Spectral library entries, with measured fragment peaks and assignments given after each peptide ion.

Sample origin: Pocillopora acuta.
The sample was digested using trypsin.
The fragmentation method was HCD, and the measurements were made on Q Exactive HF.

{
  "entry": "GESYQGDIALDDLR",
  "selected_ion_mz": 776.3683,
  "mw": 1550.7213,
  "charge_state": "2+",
  "mzs": [110.0715, 120.0809, 129.1023, 130.0864, 136.0757, 147.1127, 159.0764, 171.1130, 173.1286, 175.1189, 185.1647, 187.0714, 199.1803, 201.1231, 213.1593, 215.1389, 223.1076, 229.1179, 234.1451, 243.1332, 244.1657, 274.1017, 288.1188, 288.2025, 474.2051, 631.3458, 639.2812, 702.3751, 815.4550, 946.4523, 987.5109, 1038.5243, 1043.5349, 1075.5576, 1098.5437, 1115.5652, 1165.5454, 1167.5750, 1206.5995, 1319.6686],
  "intensities": [59, 56, 100, 20, 88, 47, 24, 14, 14, 26, 23, 23, 20, 32, 29, 26, 19, 22, 39, 22, 32, 16, 24, 41, 17, 17, 17, 40, 29, 18, 72, 14, 32, 14, 18, 29, 16, 14, 23, 14],
  "label": ["", "", "", "", "Y immonium", "", "a2", "", "", "y1", "", "b2", "", "", "", "", "", "", "", "", "", "b3", "", "y2", "", "y5", "", "y6", "y7", "", "y9", "", "", "", "y10-NH3", "y10", "", "", "", ""]
}
Reliability: near certain